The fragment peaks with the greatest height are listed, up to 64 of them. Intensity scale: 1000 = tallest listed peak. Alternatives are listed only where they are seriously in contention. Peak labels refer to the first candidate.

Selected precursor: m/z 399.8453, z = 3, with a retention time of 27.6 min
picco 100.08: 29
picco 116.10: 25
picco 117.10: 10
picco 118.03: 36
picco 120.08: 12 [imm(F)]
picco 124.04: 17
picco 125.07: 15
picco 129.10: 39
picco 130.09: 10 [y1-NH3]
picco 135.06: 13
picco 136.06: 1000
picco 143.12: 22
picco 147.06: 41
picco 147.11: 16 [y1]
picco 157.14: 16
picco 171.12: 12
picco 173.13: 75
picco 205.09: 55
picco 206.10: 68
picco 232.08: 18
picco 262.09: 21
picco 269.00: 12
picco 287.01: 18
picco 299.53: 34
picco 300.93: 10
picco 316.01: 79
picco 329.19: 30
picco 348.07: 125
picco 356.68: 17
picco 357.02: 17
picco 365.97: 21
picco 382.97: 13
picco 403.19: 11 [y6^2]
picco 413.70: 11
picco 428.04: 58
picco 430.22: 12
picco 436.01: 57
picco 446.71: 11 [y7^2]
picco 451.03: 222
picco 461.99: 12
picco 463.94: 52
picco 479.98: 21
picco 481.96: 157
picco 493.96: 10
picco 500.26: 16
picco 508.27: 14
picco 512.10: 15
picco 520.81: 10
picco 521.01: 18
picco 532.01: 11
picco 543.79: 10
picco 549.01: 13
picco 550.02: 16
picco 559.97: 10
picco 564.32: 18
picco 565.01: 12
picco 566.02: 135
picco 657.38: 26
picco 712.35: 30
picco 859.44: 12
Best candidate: GM[Oxidation]TSHDC[Carbamidomethyl]VFK
Reliability: 90%
Calculated mass: 1196.4954 Da; Precursor mass error: +15.5 ppm; Intensity explained: 2%; Order not shown by the fragments: G1-T3, H5-F9

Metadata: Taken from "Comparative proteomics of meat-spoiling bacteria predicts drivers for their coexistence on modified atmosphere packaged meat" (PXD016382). Sample conditions: material: bacterial cells; medium: meat simulation medium; time: exponential growth phase. Digest: trypsin. Tandem mass spectra were obtained on Q Exactive HF-X by means of HCD fragmentation.